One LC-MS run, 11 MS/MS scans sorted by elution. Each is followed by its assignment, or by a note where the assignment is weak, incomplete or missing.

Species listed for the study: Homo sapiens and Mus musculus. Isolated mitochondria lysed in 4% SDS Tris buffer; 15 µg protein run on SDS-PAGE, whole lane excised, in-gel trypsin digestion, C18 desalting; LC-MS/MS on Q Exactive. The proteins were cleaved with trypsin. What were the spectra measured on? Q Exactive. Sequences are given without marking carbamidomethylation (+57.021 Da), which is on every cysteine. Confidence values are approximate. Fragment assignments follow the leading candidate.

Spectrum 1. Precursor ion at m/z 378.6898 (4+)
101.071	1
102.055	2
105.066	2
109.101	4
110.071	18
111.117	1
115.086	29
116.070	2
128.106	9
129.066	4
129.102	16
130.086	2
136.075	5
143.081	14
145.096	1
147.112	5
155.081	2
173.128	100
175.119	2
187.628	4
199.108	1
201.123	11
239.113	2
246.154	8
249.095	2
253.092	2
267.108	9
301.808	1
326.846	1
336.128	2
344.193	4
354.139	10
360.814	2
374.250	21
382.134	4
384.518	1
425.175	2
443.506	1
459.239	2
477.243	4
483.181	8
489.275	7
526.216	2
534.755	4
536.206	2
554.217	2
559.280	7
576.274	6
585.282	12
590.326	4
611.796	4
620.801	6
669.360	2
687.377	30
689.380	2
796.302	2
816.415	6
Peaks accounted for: 147.112: y1, 374.250: y3, 187.628: y3^2, 489.275: y4, 590.326: y5, 687.377: y6, 344.193: y6^2, 816.415: y7, 477.243: y8^2, 534.755: y9^2, 585.282: y10^2, 620.801: y11^2, 201.123: b2, 559.280: b6, 129.102: y1-H2O, 130.086: y1-NH3, 669.360: y6-H2O, 576.274: y10-H2O^2, 611.796: y11-H2O^2, 173.128: a2, 115.086: internal AA-CO, 143.081: internal AA, 199.108: internal PT, 239.113: internal HE-CO, 253.092: internal DH, 267.108: internal HE, 336.128: internal TDH-H2O, 354.139: internal TDH, 382.134: internal DHE, 425.175: internal ATDH, 483.181: internal TDHE, 102.055: imm E, 110.071: imm H
Matches:
- SIAATDHEPTDARK (prob. 99%)
Formula: C62H102N20O24; Measured neutral mass: 1510.730 Da

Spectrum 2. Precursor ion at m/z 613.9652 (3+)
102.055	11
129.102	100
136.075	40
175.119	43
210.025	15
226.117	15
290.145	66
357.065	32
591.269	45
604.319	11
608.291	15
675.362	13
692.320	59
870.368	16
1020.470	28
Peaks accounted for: 175.119: y1, 290.145: y2, 591.269: y5, 692.320: y6, 604.319: b5, 675.362: b6, 1020.470: b9, 608.291: precursor-NH3^3, 102.055: imm E, 136.075: imm Y
Matches:
- RGQVYATEDKTSVDDR (prob. 90%)
Formula: C75H122N24O30; Measured neutral mass: 1838.874 Da

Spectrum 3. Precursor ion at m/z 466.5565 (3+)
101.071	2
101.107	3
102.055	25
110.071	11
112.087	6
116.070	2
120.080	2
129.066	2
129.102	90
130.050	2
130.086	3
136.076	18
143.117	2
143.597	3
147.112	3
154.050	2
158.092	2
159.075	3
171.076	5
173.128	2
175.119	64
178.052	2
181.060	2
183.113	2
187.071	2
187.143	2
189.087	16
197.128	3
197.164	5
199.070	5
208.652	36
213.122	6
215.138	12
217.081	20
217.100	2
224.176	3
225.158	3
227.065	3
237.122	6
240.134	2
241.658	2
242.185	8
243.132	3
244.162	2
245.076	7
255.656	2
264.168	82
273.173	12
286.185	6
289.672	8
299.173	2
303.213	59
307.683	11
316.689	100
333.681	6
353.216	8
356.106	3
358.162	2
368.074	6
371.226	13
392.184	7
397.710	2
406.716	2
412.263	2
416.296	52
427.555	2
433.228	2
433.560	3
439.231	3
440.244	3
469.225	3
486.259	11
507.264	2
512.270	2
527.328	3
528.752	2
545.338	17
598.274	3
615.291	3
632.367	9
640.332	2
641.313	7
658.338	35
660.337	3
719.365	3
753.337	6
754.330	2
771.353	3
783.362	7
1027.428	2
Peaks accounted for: 147.112: y1, 545.338: y5, 273.173: y5^2, 632.367: y6, 316.689: y6^2, 130.086: y1-NH3, 116.070: y2-NH3^2, 527.328: y5-H2O, 264.168: y5-H2O^2, 307.683: y6-H2O^2, 101.071: imm Q, 101.107: imm K
Matches:
- TQTCTSSSLSPTK (prob. 30%)
- anything else (prob. 70%)
Measured neutral mass: 1396.648 Da

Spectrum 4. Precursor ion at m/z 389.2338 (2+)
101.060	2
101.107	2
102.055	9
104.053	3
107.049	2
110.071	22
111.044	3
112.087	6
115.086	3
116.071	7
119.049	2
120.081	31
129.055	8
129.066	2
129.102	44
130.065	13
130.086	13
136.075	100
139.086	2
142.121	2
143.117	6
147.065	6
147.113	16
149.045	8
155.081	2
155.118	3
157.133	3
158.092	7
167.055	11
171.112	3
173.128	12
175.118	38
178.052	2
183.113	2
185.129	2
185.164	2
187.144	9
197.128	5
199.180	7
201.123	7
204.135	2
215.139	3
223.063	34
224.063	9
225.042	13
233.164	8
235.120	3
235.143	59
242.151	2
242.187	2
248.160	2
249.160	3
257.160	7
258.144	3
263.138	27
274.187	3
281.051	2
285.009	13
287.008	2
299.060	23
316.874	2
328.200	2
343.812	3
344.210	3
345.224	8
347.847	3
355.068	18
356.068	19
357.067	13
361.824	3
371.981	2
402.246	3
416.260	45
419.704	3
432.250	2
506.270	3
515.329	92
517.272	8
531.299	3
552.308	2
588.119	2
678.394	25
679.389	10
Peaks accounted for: 175.118: y1, 274.187: y2, 345.224: y3, 416.260: y4, 515.329: y5, 678.394: y6, 263.138: b2, 158.092: y1-NH3, 257.160: y2-NH3, 328.200: y3-NH3, 235.143: a2, 143.117: internal VA-CO, 171.112: internal VA, 242.151: internal VAA, 112.087: imm R-NH3, 136.075: imm Y
Matches:
- VYVAAVR (prob. 99%)
Formula: C36H60N10O9; Measured neutral mass: 776.453 Da

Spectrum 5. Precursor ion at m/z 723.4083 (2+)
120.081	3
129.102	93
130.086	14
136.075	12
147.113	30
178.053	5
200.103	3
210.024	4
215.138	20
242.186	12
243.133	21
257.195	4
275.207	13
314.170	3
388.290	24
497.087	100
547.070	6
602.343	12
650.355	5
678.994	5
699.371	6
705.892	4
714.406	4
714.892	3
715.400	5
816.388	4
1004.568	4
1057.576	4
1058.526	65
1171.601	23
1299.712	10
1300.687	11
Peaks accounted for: 147.113: y1, 275.207: y2, 388.290: y3, 602.343: y10^2, 243.133: b2, 314.170: b3, 699.371: b6, 1058.526: b9, 1171.601: b10, 1299.712: b11, 650.355: b11^2, 129.102: y1-H2O, 130.086: y1-NH3, 257.195: y2-H2O, 215.138: a2, 714.406: precursor-H2O^2, 714.892: precursor-NH3^2, 200.103: internal AQ, 242.186: internal LK, 120.081: imm F, 715.400: precursor-NH3^2 13C
Matches:
- LEAQTRPFDLKK (prob. 99%)
Formula: C65H108N18O19; Measured neutral mass: 1444.802 Da

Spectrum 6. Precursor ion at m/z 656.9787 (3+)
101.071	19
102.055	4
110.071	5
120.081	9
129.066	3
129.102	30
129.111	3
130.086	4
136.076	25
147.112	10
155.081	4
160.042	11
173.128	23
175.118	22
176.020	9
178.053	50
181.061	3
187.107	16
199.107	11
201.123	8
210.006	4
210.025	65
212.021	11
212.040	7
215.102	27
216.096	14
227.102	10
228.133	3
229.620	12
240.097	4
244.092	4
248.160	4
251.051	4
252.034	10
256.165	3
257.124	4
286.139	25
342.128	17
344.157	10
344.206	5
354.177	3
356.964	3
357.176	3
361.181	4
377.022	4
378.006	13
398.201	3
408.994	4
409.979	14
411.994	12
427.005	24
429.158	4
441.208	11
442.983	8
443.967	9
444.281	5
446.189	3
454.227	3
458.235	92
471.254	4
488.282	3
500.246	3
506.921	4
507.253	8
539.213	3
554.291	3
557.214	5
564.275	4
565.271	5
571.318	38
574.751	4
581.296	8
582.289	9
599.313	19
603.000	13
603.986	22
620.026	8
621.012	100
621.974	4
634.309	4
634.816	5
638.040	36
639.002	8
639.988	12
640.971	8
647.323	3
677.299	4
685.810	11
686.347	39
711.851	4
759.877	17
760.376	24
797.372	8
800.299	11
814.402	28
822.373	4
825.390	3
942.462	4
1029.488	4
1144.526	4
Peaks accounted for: 175.118: y1, 361.181: y3, 458.235: y4, 229.620: y4^2, 571.318: y5, 686.347: y6, 814.402: y7, 942.462: y8, 1029.488: y9, 1144.526: y10, 685.810: y12^2, 256.165: b3, 471.254: b5, 599.313: b6, 344.157: y3-NH3, 441.208: y4-NH3, 554.291: y5-NH3, 797.372: y7-NH3, 677.299: y12-NH3^2, 454.227: b5-NH3, 582.289: b6-NH3, 129.102: a2, 342.128: internal PED, 354.177: internal QQP, 357.176: internal QDL, 429.158: internal PEDS, 557.214: internal PEDSQ, 101.071: imm Q, 102.055: imm E
Matches:
- VGVSQQPEDSQQDLPGER (prob. 99%)
Formula: C80H129N25O33; Measured neutral mass: 1967.914 Da

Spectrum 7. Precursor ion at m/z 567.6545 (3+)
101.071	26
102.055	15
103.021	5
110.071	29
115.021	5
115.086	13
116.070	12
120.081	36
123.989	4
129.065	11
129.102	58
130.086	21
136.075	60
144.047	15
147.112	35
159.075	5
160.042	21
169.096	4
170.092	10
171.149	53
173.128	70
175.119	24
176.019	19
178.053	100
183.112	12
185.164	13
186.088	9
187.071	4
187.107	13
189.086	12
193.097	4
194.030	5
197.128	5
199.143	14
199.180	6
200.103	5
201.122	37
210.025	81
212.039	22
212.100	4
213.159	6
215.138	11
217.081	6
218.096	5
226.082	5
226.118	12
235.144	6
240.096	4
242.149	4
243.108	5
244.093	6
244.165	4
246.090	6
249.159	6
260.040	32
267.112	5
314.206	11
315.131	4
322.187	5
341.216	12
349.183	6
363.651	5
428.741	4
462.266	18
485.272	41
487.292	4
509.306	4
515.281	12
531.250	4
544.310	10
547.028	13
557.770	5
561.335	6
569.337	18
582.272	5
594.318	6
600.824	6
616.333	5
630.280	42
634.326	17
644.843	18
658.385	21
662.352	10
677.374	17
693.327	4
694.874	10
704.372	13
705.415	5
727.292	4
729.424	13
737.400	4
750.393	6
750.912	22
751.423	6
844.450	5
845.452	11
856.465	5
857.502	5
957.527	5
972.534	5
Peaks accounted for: 175.119: y1, 561.335: y5, 658.385: y6, 594.318: y11^2, 644.843: y12^2, 750.912: y14^2, 201.122: b2, 314.206: b3, 729.424: b7, 844.450: b8, 972.534: b9, 544.310: y5-NH3, 183.112: b2-H2O, 173.128: a2, 101.071: imm Q
Matches:
- SILVTSQDKAPSVISR (prob. 98%)
Formula: C73H129N21O25; Measured neutral mass: 1699.942 Da

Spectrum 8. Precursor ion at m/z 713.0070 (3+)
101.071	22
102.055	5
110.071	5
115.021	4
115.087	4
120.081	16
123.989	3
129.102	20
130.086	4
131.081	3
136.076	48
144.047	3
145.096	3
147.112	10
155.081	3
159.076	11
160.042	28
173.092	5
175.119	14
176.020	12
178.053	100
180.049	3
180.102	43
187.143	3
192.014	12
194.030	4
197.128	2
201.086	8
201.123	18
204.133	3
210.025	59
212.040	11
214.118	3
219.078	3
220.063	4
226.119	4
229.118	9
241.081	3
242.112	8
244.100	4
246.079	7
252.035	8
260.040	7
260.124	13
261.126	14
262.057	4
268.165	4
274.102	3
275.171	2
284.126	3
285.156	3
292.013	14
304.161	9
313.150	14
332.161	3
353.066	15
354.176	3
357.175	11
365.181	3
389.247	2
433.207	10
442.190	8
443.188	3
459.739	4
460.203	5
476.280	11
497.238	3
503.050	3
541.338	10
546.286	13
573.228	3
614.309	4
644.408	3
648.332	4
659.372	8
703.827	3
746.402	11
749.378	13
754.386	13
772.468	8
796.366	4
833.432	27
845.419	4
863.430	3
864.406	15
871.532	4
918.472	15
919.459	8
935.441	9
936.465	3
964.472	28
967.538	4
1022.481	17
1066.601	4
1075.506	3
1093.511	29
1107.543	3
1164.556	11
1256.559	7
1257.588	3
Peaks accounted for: 147.112: y1, 204.133: y2, 389.247: y4, 476.280: y5, 648.332: y7, 749.378: y8, 864.406: y9, 935.441: y10, 1022.481: y11, 1093.511: y12, 1256.559: y13, 796.366: y16^2, 261.126: b2, 332.161: b3, 433.207: b4, 546.286: b5, 129.102: y1-H2O, 130.086: y1-NH3, 1075.506: y12-H2O, 197.128: b2-CH4SO, 268.165: b3-CH4SO, 863.430: b8-H2O, 274.102: internal SAD, 120.081: imm F, 136.076: imm Y
Matches:
- LM(+15.99)ATLFSTYASADTGDSGKGK (prob. 99%)
Formula: C91H145N23O34S; Measured neutral mass: 2135.999 Da
Likely also present: TGTAEMSSILEER [z=2] - 159.076: b2, 175.119: y1, 260.124: b3, 304.161: y2, 460.203: b5, 659.372: y5, 746.402: y6, 833.432: y7, 964.472: y8, 1164.556: y10

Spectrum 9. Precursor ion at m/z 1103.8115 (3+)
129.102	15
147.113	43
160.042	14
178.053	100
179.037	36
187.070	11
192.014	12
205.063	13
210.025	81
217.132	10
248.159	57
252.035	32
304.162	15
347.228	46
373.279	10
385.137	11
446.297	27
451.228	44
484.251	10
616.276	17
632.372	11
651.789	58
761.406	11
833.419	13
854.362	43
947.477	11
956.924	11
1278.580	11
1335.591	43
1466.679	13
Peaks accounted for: 147.113: y1, 248.159: y2, 347.228: y3, 446.297: y4, 632.372: y5, 761.406: y6, 947.477: y8, 1278.580: y11, 1335.591: y12, 205.063: b2, 616.276: b11^2, 651.789: b12^2, 129.102: y1-H2O, 484.251: b5-CH4SO, 187.070: internal GE
Matches:
- M(+15.99)GPFVERGPDEAIEDGEEGSEDDAEWVVTK (prob. 90%)
Formula: C140H209N35O56S; Measured neutral mass: 3308.413 Da

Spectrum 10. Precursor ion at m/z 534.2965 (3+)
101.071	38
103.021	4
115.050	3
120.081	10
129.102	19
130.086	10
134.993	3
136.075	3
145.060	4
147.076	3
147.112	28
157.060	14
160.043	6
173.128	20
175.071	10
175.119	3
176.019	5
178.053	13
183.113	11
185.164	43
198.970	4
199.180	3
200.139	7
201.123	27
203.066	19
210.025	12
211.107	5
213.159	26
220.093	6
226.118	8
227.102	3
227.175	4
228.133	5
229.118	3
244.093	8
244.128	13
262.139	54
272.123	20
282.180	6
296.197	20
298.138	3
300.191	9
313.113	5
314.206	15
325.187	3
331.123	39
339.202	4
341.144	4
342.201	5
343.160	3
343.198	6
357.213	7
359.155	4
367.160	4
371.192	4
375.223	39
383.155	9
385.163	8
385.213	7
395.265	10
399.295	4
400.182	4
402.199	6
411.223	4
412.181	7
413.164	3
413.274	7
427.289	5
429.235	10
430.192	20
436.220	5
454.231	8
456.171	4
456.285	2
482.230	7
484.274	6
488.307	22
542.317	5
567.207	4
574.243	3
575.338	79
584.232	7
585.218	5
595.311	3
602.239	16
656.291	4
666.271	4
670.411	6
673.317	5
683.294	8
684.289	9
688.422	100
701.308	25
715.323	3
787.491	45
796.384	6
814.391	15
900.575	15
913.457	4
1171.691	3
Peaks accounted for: 147.112: y1, 262.139: y2, 375.223: y3, 488.307: y4, 1171.691: y10, 201.123: b2, 430.192: b5, 129.102: y1-H2O, 130.086: y1-NH3, 244.128: y2-H2O, 357.213: y3-H2O, 183.113: b2-H2O, 412.181: b5-H2O, 173.128: a2, 402.199: a5, 342.201: internal LVE, 343.160: internal GGDL, 343.198: internal KVD
Matches:
- TVGGDLVEKVDLIDK (prob. 90%)
Formula: C70H121N17O25; Measured neutral mass: 1599.868 Da

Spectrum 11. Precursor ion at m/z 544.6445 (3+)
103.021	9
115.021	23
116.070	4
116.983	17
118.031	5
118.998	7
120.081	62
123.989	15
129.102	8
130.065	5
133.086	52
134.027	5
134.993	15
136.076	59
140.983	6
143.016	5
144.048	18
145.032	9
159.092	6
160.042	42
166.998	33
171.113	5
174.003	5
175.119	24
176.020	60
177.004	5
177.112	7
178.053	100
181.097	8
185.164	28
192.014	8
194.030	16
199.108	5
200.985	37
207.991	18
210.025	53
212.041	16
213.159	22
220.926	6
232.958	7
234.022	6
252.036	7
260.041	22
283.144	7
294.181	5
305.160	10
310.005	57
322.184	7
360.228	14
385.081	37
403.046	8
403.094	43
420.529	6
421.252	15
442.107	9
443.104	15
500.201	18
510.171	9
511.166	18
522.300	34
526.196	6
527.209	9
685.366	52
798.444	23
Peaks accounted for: 175.119: y1, 322.184: y2, 421.252: y3, 522.300: y4, 685.366: y5, 798.444: y6, 213.159: b2, 360.228: b3, 305.160: y2-NH3, 185.164: a2, 120.081: imm F, 136.076: imm Y
Matches:
- VLFYPTLLYTVFR (prob. 99%)
Formula: C83H122N16O18; Measured neutral mass: 1630.912 Da